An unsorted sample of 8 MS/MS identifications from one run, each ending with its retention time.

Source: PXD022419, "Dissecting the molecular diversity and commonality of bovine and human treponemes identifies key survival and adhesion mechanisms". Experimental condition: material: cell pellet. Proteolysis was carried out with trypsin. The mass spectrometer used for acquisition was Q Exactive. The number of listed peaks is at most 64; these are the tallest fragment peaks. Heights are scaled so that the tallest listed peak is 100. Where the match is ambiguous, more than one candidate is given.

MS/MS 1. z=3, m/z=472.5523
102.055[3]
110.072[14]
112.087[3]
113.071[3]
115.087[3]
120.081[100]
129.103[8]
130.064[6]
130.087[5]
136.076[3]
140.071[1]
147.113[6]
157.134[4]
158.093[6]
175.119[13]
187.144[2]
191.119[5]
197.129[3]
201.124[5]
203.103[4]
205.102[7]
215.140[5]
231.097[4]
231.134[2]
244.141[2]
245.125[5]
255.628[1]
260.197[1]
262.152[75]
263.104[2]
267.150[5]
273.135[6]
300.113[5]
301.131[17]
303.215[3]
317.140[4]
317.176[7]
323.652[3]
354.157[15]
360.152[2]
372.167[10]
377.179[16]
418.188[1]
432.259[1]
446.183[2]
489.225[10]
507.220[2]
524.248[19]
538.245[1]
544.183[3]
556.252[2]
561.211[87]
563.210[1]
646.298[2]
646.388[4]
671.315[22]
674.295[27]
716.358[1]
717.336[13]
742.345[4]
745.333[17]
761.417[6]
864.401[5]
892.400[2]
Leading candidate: C[+57.0215]REDLAFFDSR
ID confidence: confident, 99%
Alternatives: n/a
Marked peaks:
102.055,immonium E
112.087,immonium R-NH3
120.081,immonium F
158.093,y1-NH3
175.119,y1
244.141,y2-H2O
245.125,y2-NH3
262.152,y2
263.104,internal FD
300.113,b2-NH3
317.140,b2
360.152,y3-NH3
377.179,y3
418.188,a3
446.183,b3
507.220,y4-NH3
524.248,y4
544.183,b4-NH3
561.211,b4
646.298,a5
671.315,y5
674.295,b5
717.336,a6
745.333,b6
864.401,a7
892.400,b7
tR = 45.9 min

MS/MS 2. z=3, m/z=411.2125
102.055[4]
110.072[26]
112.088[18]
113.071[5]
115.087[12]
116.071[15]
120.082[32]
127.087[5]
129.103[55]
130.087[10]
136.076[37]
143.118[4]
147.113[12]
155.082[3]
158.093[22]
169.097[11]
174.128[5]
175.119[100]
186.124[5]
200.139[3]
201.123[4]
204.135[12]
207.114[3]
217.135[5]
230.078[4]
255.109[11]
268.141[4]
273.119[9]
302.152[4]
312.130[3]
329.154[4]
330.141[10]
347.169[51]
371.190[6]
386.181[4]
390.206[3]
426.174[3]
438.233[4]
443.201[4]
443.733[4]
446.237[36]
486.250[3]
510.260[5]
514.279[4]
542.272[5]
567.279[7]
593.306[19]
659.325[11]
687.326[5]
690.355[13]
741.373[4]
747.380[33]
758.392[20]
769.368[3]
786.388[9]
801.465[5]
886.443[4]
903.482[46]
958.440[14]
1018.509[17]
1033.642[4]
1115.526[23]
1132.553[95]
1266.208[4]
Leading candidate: VNDRGPFVGDR
ID confidence: confident, 99%
Alternatives: n/a
Marked peaks:
112.088,immonium R-NH3
120.082,immonium F
127.087,internal GP-CO
155.082,internal GP
158.093,y1-NH3
175.119,y1
186.124,a2
230.078,internal ND
273.119,y2-NH3
302.152,internal GPF
329.154,y3-H2O
330.141,y3-NH3
347.169,y3
386.181,internal NDR
443.201,internal NDRG
443.733,y8-NH3²⁺
446.237,y4
542.272,b5
593.306,y5
690.355,y6
747.380,y7
758.392,a7
769.368,b7-NH3
786.388,b7
903.482,y8
1018.509,y9
1115.526,y10-NH3
1132.553,y10
tR = 26.6 min

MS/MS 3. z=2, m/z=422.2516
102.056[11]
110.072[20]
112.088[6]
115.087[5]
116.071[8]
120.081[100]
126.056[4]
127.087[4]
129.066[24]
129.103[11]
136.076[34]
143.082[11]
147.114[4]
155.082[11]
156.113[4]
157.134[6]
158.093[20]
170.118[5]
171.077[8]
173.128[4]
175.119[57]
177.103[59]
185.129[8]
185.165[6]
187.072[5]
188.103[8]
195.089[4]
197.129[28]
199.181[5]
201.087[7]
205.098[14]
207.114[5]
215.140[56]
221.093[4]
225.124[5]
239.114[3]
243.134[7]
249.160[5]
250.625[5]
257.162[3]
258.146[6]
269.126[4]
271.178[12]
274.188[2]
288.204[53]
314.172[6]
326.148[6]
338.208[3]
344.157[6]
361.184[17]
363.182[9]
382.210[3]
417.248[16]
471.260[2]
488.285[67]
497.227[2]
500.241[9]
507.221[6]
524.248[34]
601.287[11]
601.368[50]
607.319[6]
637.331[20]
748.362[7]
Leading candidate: EIIAEIR
ID confidence: confident, 98%
Alternatives: n/a
Marked peaks:
102.056,a1
112.088,immonium R-NH3
158.093,y1-NH3
175.119,y1
215.140,a2
225.124,b2-H2O
243.134,b2
271.178,y2-NH3
288.204,y2
314.172,internal IAE
338.208,b3-H2O
417.248,y3
471.260,y4-NH3
488.285,y4
601.368,y5
Likely co-fragmented peptide: NTPGFFTHGMR/3 at m/z 422.20, with y3 363.182, y4 500.241, y5 601.287, y6 748.362
tR = 38.2 min

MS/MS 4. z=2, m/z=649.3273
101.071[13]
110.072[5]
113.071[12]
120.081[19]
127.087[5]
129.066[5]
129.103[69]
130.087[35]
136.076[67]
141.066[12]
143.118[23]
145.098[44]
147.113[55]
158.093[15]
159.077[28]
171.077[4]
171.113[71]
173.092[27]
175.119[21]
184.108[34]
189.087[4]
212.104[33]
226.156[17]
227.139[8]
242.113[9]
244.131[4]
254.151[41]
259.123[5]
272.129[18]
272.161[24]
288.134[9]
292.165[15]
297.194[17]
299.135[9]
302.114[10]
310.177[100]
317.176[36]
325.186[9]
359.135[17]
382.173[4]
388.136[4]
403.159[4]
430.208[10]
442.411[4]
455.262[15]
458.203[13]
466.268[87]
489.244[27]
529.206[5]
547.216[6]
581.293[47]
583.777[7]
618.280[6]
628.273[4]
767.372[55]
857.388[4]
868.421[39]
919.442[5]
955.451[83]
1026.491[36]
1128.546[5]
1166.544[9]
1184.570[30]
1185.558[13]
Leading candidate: IGTASTWDGVYK
ID confidence: confident, 99%
Alternatives: n/a
Marked peaks:
129.103,y1-H2O
130.087,y1-NH3
136.076,immonium Y
141.066,internal GT-H2O
143.118,a2
145.098,internal TA-CO
147.113,y1
159.077,internal GT
171.077,internal ST-H2O
171.113,b2
173.092,internal TA
189.087,internal ST
254.151,b3-H2O
272.161,b3
288.134,internal TW
292.165,y2-H2O
302.114,internal WD
310.177,y2
325.186,b4-H2O
359.135,internal WDG
403.159,internal TWD
458.203,internal WDGV
466.268,y4
581.293,y5
583.777,y11-H2O²⁺
767.372,y6
868.421,y7
955.451,y8
1026.491,y9
1166.544,y11-H2O
1184.570,y11
tR = 43.6 min

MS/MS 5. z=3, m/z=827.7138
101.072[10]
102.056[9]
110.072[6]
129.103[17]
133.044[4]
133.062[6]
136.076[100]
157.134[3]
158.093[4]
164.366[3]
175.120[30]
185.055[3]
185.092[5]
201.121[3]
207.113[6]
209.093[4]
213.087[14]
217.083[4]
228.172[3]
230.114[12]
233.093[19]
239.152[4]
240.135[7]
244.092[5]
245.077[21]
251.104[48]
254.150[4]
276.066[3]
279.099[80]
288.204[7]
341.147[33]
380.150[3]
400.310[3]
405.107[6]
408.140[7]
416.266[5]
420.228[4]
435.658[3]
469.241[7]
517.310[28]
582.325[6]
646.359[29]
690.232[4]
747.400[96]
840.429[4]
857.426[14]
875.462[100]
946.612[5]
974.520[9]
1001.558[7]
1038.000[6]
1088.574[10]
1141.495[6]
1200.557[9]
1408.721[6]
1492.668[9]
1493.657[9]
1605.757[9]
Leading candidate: YDEPDQKLC[+57.0215]DENVQTETQLR
ID confidence: confident, 99%
Alternatives: n/a
Marked peaks:
101.072,immonium Q
102.056,immonium E
133.044,immonium C(cam)
136.076,immonium Y
158.093,y1-NH3
175.120,y1
185.092,internal PD-CO
213.087,internal PD
217.083,internal DE-CO
230.114,internal QT
244.092,internal DQ
245.077,internal DE
251.104,a2
276.066,internal C[+57.0215]D
279.099,b2
288.204,y2
341.147,internal PDQ
380.150,a3
405.107,internal C[+57.0215]DE
408.140,b3
416.266,y3
469.241,internal PDQK
517.310,y4
582.325,internal PDQKL
646.359,y5
747.400,y6
875.462,y7
974.520,y8
1088.574,y9
1492.668,y12
1605.757,y13
tR = 40.0 min

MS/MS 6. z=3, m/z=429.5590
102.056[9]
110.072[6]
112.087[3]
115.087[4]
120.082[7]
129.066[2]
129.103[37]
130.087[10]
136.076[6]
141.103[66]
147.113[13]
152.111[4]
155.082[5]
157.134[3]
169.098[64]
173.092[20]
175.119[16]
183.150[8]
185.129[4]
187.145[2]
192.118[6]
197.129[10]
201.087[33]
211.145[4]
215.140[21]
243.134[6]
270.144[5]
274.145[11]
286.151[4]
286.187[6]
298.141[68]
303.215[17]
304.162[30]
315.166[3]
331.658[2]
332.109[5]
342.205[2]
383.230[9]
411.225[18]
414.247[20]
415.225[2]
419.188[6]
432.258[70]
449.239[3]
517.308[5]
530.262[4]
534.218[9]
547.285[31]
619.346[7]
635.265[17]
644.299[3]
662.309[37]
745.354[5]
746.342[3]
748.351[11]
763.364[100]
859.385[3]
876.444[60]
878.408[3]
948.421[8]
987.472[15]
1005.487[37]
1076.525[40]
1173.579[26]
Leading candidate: IPAEITDDERK
ID confidence: confident, 99%
Alternatives: n/a
Marked peaks:
102.056,immonium E
112.087,immonium R-NH3
129.103,y1-H2O
130.087,y1-NH3
141.103,internal PA-CO
147.113,y1
152.111,y2²⁺
169.098,internal PA
173.092,internal AE-CO
183.150,a2
187.145,internal IT-CO
197.129,internal IT-H2O
201.087,internal AE
211.145,b2
215.140,internal IT
243.134,internal EI
274.145,y4²⁺
286.151,internal ER
286.187,y2-NH3
298.141,internal PAE
303.215,y2
331.658,y5²⁺
332.109,internal TDD
383.230,a4
411.225,b4
414.247,y3-H2O
432.258,y3
530.262,y4-NH3
547.285,y4
644.299,y5-H2O
662.309,y5
745.354,y6-H2O
763.364,y6
876.444,y7
987.472,y8-H2O
1005.487,y8
1076.525,y9
1173.579,y10
tR = 26.1 min

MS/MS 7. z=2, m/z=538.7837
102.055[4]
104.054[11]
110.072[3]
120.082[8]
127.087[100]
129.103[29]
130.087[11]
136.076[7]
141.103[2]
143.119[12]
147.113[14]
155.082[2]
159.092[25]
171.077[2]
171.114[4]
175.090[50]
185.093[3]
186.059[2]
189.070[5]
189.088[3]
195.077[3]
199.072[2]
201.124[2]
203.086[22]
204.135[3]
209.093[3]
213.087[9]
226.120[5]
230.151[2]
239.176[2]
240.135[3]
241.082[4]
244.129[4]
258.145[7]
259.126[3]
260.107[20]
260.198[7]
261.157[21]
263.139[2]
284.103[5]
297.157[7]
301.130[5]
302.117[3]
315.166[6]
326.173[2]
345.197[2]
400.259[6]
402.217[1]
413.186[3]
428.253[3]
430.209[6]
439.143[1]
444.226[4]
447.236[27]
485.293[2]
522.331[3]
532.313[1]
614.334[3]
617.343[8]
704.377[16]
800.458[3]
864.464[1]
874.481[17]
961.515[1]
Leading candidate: AMGLSGIWNK
ID confidence: confident, 99%
Alternatives: n/a
Marked peaks:
104.054,immonium M
129.103,y1-H2O
130.087,y1-NH3
143.119,internal GL-CO
147.113,y1
159.092,immonium W
171.114,internal GL
175.090,a2
189.070,internal MG
201.124,internal LS
203.086,b2
240.135,internal GLS-H2O
244.129,y2-NH3
258.145,internal GLS
260.107,b3
261.157,y2
301.130,internal WN
315.166,internal GLSG
430.209,y3-NH3
444.226,internal SGIW
447.236,y3
617.343,y5
704.377,y6
874.481,y8
tR = 52.4 min

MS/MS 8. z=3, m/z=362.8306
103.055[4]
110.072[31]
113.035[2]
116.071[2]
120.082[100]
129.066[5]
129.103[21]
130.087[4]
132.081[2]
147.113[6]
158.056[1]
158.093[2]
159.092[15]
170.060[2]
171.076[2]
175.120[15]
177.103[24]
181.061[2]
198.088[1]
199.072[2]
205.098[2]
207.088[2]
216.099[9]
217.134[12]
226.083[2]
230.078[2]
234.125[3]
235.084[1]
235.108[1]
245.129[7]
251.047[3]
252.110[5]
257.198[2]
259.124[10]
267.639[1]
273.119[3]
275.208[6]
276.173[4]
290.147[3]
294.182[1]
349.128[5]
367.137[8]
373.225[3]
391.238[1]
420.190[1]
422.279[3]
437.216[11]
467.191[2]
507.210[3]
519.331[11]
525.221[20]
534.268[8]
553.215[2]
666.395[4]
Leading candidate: HNDWPFDR
ID confidence: confident, 99%
Alternatives: n/a
Marked peaks:
110.072,immonium H
120.082,immonium F
158.093,y1-NH3
159.092,immonium W
175.120,y1
217.134,internal PF-CO
230.078,internal ND
235.084,b2-NH3
245.129,internal PF
252.110,b2
259.124,y4-NH3²⁺
267.639,y4²⁺
273.119,y2-NH3
290.147,y2
349.128,b3-H2O
367.137,b3
420.190,y3-NH3
437.216,y3
525.221,a4
534.268,y4
553.215,b4
tR = 41.7 min